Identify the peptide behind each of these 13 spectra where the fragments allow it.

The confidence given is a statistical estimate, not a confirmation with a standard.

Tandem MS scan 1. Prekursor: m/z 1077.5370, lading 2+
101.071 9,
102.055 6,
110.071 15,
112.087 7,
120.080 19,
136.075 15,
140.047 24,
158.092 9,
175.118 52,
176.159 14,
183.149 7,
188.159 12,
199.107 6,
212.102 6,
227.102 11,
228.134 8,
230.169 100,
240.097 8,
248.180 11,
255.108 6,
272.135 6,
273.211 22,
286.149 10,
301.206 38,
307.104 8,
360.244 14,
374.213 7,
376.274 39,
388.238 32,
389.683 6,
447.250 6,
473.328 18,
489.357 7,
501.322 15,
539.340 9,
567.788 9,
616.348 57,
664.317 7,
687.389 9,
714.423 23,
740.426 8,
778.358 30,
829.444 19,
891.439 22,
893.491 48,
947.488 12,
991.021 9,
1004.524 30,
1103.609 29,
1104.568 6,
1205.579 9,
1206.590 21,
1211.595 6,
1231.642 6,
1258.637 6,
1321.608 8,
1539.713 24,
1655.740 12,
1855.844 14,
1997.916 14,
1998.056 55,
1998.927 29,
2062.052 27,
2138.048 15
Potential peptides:
#1 (tmt)-ASIDAFDNFDN(deam)INLAQR (0.98)
Chemical formula: C91[13C]4H145N24[15N]O32; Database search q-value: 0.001; Neutral mass: 2153.059 Da
Fragment ions: intact tag 230.169, b4 616.348, y1 175.118, b1 301.206, b2 388.238, y6 714.423, a1 273.211, y7 829.444, Imm-F 120.080, a3 473.328, b3 501.322, a2 360.244, y2-NH3 286.149, Imm-Q 101.071, y10 1205.579, b5 687.389, y1-NH3 158.092, Imm-R-NH3 112.087, y3 374.213

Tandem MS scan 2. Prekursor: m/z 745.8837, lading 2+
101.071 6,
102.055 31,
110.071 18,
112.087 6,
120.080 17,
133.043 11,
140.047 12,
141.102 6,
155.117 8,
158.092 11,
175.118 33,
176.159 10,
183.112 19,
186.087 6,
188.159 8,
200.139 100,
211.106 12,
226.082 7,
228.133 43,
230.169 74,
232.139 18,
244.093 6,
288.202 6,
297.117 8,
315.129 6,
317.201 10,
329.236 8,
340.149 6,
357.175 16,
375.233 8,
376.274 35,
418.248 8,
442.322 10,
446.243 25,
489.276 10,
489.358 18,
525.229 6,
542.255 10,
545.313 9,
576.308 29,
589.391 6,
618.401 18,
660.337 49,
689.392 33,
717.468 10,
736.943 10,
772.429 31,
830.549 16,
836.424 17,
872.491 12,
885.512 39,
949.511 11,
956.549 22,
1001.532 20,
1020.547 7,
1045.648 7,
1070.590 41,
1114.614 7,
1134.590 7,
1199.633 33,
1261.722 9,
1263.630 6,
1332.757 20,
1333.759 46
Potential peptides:
#1 NLENALM(ox)LSNSLR (0.99)
Chemical formula: C61H107N19O22S; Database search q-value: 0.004; Neutral mass: 1489.753 Da
Fragment ions: a2 200.139, b2 228.133, y10-CH4SO 1070.590, y8-CH4SO 885.512, y1 175.118, y6 689.392, y11-CH4SO 1199.633, Imm-E 102.055, y7-CH4SO 772.429, y5 576.308, y9-CH4SO 956.549, y7 836.424, b3 357.175, b2-NH3 211.106, y1-NH3 158.092, y8 949.511, y4 489.276, b5 542.255, int ENA-H2O 297.117, y3 375.233, y10 1134.590, y9 1020.547, y11 1263.630, b5-NH3 525.229, Imm-R-NH3 112.087, int ENA 315.129, y2 288.202, b3-NH3 340.149

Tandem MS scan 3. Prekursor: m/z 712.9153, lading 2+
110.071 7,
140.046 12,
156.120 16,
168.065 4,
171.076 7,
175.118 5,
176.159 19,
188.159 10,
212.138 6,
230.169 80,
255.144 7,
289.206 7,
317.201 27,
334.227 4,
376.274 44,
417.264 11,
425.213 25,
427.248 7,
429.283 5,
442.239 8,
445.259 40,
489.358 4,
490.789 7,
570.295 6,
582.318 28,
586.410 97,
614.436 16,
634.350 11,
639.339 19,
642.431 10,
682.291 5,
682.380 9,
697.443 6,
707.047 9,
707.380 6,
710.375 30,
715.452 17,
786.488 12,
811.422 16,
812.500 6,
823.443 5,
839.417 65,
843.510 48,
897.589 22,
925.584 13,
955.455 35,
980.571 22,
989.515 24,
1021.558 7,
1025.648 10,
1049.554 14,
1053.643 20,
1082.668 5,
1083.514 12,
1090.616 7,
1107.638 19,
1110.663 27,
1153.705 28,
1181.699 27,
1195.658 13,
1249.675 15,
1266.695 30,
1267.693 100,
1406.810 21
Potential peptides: not identified
Neutral mass: 1423.816 Da

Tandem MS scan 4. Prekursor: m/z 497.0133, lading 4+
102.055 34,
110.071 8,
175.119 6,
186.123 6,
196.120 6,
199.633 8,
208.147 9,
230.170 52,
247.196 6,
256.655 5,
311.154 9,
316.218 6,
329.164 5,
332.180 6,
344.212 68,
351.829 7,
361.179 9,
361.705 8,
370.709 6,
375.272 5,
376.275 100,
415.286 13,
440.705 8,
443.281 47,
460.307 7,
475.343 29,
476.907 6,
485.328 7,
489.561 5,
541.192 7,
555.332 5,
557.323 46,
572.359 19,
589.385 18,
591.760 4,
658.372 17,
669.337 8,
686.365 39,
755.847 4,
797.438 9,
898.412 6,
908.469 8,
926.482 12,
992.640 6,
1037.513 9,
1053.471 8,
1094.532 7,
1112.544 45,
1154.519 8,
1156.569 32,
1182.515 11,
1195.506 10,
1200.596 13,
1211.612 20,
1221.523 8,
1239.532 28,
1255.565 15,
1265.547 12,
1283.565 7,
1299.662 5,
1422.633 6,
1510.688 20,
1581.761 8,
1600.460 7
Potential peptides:
#1 (tmt)-NVNEVTEETLNVK(tmt), carrying a calcium ion in place of two protons (+37.947 Da) at an undetermined site (0.90)
Neutral mass: 1984.024 Da
Fragment ions: y1 376.275, b1 344.212, intact tag 230.170, b2 443.281, b3 557.323, b4 686.365, Imm-E 102.055, y2 475.343, b11 1510.688, y3-NH3 572.359, y3 589.385, a4 658.372, a9 1255.565, y8 1200.596, a2 415.286, b9-H2O 1265.547, b8 1182.515, b7 1053.471, a8 1154.519, b4-NH3 669.337, b9 1283.565, a1 316.218, y9 1299.662

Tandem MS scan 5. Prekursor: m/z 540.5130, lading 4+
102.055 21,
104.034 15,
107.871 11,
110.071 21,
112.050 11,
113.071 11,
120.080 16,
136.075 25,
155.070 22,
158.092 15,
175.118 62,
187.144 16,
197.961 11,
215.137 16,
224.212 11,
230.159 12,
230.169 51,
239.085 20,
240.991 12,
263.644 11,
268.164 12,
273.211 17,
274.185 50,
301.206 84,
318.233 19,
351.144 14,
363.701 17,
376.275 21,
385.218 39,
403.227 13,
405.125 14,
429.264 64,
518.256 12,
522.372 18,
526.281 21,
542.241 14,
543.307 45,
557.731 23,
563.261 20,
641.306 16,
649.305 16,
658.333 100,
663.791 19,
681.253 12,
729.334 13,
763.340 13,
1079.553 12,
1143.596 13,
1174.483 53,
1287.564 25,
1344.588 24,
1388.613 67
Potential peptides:
#1 (tmt)-AQNDITLPYLAEC(cam)EVR plus a calcium ion in place of two protons (+37.947 Da), site not determined (0.90)
Neutral mass: 2158.023 Da
Fragment ions: b4 658.333, b1 301.206, y11 1388.613, b2 429.264, y1 175.118, y9 1174.483, intact tag 230.169, y2 274.185, b3 543.307, y3-H2O 385.218, Imm-Y 136.075, y10 1287.564, Imm-E 102.055, b3-NH3 526.281, y4 563.261, a1 273.211, b4-NH3 641.306, int IT-CO 187.144, int IT 215.137, y1-NH3 158.092, y3 403.227

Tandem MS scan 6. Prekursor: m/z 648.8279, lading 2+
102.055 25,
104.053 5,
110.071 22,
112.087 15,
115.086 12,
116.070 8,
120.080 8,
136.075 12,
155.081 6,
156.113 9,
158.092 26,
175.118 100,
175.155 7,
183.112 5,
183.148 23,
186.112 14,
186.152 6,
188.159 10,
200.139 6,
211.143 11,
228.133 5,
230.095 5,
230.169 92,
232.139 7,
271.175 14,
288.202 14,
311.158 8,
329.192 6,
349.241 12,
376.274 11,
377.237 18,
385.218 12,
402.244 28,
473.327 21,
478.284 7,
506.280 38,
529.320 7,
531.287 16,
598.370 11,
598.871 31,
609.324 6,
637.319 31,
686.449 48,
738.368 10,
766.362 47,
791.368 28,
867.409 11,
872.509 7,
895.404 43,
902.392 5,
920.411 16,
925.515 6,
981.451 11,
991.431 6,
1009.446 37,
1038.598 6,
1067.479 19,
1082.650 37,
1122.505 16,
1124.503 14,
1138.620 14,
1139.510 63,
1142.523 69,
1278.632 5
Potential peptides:
#1 (tmt)-FEMEQ(deam)NLR (0.99)
Chemical formula: C53[13C]4H90N13[15N]O18S; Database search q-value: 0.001; Neutral mass: 1295.641 Da
Fragment ions: y1 175.118, intact tag 230.169, b4 766.362, b5 895.404, b2 506.280, b6 1009.446, b3 637.319, y6 791.368, y3 402.244, y1-NH3 158.092, Imm-E 102.055, b1 377.237, y4 531.287, y7 920.411, Imm-R-NH3 112.087, y2-NH3 271.175, y2 288.202, a1 349.241, y3-NH3 385.218, a5 867.409, a6 981.451, a4 738.368, Imm-F 120.080, a2 478.284, int NL-CO 200.139, a3 609.324, b6-H2O 991.431, Imm-M 104.053, int NL 228.133, y7-H2O 902.392

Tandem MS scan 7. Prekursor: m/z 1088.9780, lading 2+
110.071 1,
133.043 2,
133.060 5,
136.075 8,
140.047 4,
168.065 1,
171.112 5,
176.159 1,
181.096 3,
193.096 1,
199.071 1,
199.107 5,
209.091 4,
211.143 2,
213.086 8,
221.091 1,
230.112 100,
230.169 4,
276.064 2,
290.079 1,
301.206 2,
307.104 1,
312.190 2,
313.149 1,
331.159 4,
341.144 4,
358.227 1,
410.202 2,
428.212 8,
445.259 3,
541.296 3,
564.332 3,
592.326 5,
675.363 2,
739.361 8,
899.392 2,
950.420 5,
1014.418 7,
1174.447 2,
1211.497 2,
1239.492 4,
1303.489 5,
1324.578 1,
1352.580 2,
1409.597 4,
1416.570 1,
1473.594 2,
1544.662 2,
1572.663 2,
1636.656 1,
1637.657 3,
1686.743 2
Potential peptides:
#1 (tmt)-AGSFM(ox)C(cam)DC(cam)EIGYLPTPN (0.99)
Chemical formula: C90[13C]4H142N21[15N]O31S3; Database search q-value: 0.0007; Neutral mass: 2175.941 Da
Fragment ions: y2 230.112, Imm-Y 136.075, y2-NH3 213.086, b5 739.361, y4 428.212, b7 1014.418, int PT 199.107, b9 1303.489, y1 133.060, int IG 171.112, b4 592.326, b7-CH4SO 950.420, y3 331.159, b9-CH4SO 1239.492, intact tag 230.169, b11-CH4SO 1409.597, int PT-H2O 181.096, a4 564.332, y5 541.296, b3 445.259, b1 301.206, b11 1473.594, b12-CH4SO 1572.663, y4-H2O 410.202, int C(cam)D 276.064, b10-CH4SO 1352.580, Imm-C(cam) 133.043, b8 1174.447, b6 899.392, int LP 211.143, int LPT 312.190, b5-CH4SO 675.363, b10 1416.570, int C(cam)E 290.079, b12 1636.656, int GY-CO 193.096, int GY 221.091, b2 358.227, y3-H2O 313.149

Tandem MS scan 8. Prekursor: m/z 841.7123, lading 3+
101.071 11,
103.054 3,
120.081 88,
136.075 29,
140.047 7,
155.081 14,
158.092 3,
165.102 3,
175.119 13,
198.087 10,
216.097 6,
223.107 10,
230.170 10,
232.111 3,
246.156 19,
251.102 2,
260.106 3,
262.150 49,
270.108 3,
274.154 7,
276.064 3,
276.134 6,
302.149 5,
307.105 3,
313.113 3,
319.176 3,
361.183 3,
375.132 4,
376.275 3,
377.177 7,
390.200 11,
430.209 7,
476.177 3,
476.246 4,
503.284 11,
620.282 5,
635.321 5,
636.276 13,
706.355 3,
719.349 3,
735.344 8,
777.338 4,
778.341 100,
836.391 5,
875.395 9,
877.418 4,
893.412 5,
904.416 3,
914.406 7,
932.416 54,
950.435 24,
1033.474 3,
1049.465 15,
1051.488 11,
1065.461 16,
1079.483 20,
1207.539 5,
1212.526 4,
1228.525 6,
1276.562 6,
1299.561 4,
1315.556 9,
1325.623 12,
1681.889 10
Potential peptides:
#1 (tmt)-C(cam)LC(cam)DPGFQSYN(deam)GGTVC(cam)VDSR via the M+1 peak (0.90)
Chemical formula: C101[13C]4H161N28[15N]O37S3; Neutral mass: 2522.115 Da (M+1 peak)
Fragment ions: b4 778.341, Imm-F 120.081, b6 932.416, y2 262.150, Imm-Y 136.075, y9 950.435, b7 1079.483, y10 1065.461, int PG 155.081, y5 636.276, y1 175.119, Imm-Q 101.071, b2 503.284, a7 1051.488, b1 390.200, intact tag 230.170, int SY-CO 223.107, int QS-H2O 198.087, b5 875.395, y12 1315.556, y6 735.344, b6-H2O 914.406, int PGFQ 430.209, y3 377.177, int FQ 276.134, int QS 216.097, b9-H2O 1276.562, y11 1228.525, int PGF 302.149, y7 836.391, y8 893.412, b8 1207.539, a3 635.321, y4 476.246, int C(cam)VD 375.132, int VC(cam) 260.106, y1-NH3 158.092, int DPG 270.108, int VC(cam)-CO 232.111, int C(cam)D 276.064, a6 904.416, int SY 251.102

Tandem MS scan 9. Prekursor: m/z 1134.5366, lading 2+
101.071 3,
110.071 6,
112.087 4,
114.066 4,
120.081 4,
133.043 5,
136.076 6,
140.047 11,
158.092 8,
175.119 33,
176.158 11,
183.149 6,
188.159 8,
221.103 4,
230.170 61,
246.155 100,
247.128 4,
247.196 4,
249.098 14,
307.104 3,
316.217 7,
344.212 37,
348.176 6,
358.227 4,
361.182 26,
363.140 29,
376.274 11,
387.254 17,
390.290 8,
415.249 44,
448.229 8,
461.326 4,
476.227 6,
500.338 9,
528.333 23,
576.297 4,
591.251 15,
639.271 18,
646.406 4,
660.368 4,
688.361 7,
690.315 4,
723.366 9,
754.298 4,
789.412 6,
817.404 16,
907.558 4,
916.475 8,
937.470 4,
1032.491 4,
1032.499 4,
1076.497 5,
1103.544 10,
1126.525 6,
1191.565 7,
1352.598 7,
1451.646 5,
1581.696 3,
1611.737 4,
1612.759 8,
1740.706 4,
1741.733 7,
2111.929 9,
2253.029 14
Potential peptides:
#1 (tmt)-NAIC(cam)EVC(cam)PILNDYDDAR via the M+1 peak (0.60)
#2 (tmt)-NAIC(cam)EVC(cam)PILN(deam)DYDDAR (0.35)
The extra dalton could be deamidation or an isotope peak.
Neutral mass: 2267.059 Da (M+1 peak)
Fragment ions (best match): y2 246.155, intact tag 230.170, b2 415.249, b1 344.212, y1 175.119, y3 361.182, b3 528.333, y5 639.271, a2 387.254, b5 817.404, a3 500.338, y1-NH3 158.092, b6 916.475, a1 316.217, b4 688.361, y10 1191.565, a5 789.412, Imm-Y 136.076, Imm-C(cam) 133.043, b7 1076.497, Imm-R-NH3 112.087, a4 660.368, y6 754.298

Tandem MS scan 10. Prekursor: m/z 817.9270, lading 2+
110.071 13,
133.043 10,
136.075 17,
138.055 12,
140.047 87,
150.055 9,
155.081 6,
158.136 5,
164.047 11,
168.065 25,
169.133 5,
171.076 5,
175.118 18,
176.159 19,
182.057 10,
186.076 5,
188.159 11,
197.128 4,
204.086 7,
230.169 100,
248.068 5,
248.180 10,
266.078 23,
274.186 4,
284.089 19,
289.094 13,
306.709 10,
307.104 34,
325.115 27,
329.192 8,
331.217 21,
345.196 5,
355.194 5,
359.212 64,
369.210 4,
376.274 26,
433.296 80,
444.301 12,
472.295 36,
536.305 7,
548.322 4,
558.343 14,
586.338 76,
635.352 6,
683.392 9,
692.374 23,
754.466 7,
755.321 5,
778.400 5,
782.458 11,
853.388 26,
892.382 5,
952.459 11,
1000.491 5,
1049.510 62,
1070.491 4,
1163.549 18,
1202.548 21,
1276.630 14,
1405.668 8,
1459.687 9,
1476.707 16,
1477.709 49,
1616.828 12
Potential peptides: unknown
Neutral mass: 1633.839 Da

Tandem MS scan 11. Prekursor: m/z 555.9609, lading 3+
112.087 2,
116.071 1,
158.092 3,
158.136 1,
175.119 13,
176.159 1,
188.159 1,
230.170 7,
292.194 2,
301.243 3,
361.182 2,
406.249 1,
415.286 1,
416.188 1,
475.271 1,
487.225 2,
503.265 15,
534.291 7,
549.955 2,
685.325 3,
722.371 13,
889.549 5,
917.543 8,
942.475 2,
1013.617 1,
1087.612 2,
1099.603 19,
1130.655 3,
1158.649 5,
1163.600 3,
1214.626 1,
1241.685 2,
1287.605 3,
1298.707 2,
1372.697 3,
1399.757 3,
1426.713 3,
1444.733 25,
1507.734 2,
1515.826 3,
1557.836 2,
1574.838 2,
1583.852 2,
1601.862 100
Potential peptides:
#1 (tmt)-GTDGK(tmt)P(ox)GAM(ox)GER (0.70)
Neutral mass: 1664.861 Da
Fragment ions: y9-CH4SO 1099.603, b3 503.265, y1 175.119, b5 917.543, intact tag 230.170, a5 889.549, b8 1158.649, a8 1130.655, y7-CH4SO 685.325, y9 1163.600, y1-NH3 158.092, b10-CH4SO 1298.707, b7 1087.612, p-H2O+++ 549.955, b9-CH4SO 1241.685, Imm-R-NH3 112.087, y3 361.182, a3 475.271, y10-CH4SO 1214.626

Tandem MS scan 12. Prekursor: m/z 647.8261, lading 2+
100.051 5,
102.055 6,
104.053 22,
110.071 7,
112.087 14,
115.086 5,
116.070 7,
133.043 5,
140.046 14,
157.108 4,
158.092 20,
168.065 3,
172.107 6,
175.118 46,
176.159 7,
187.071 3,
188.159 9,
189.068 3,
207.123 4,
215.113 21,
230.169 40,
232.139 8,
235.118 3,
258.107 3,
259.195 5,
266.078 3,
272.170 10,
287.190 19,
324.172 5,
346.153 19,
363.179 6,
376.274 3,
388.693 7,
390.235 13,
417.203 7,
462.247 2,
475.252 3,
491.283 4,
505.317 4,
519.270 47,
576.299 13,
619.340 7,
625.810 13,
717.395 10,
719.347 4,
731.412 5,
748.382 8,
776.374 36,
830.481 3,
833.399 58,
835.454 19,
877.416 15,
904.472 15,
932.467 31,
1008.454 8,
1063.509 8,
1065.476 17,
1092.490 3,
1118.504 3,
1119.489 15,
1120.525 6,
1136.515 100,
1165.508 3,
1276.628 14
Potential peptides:
#1 (tmt)-GMTGAQ(deam)GVMGR (0.98)
Chemical formula: C49[13C]4H92N15[15N]O17S2; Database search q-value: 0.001; Neutral mass: 1293.638 Da
Fragment ions: b7 833.399, y1 175.118, intact tag 230.169, b6 776.374, b8 932.467, Imm-M 104.053, y2-NH3 215.113, y1-NH3 158.092, b1 287.190, y3-NH3 346.153, y9 877.416, a8 904.472, Imm-R-NH3 112.087, b4 576.299, a2 390.235, y10 1008.454, b9 1063.509, a6 748.382, y2 232.139, y3 363.179, b10 1120.525, a1 259.195, a3 491.283, y1-H2O 157.108, y7 719.347, int MG 189.068, int GAQ(deam) 258.107, int Q(deam)G 187.071, y4 462.247

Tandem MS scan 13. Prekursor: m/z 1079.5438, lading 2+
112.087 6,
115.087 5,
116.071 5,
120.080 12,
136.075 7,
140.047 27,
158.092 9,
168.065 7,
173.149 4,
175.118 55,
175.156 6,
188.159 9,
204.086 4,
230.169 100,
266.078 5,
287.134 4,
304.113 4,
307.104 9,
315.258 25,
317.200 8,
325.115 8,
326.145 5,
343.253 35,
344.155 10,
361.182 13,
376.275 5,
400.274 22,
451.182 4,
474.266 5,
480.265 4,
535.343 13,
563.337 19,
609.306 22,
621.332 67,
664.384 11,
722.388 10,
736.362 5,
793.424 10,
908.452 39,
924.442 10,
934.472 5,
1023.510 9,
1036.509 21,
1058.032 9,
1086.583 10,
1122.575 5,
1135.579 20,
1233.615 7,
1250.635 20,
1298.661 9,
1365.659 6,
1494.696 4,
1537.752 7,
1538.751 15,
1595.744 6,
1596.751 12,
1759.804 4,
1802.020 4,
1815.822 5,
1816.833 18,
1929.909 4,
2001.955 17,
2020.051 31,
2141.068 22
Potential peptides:
#1 (tmt)-LGYTEDQVVSTDFIGER (0.99)
Chemical formula: C92[13C]4H149N22[15N]O33; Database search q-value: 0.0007; Neutral mass: 2157.073 Da
Fragment ions: intact tag 230.169, y5 621.332, y1 175.118, b6 908.452, b1 343.253, a1 315.258, b2 400.274, b7 1036.509, y11 1250.635, b8 1135.579, b3 563.337, y3 361.182, a3 535.343, Imm-F 120.080, b4 664.384, b5 793.424, y3-NH3 344.155, y8 924.442, y9 1023.510, y1-NH3 158.092, b12 1537.752, y11-NH3 1233.615, Imm-Y 136.075, Imm-R-NH3 112.087, y12 1365.659, y14 1595.744, y6 736.362, y10 1122.575, y4 474.266, y16 1815.822, y13 1494.696, int STD 304.113, y2-NH3 287.134, int GYTE 451.182

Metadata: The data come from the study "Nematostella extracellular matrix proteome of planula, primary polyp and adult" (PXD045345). The biological material was derived from Nematostella vectensis. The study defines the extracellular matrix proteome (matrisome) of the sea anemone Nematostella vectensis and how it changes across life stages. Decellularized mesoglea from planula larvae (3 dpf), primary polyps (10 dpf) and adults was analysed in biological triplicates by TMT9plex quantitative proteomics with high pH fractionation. Proteolysis: trypsin. Acquired on Q Exactive.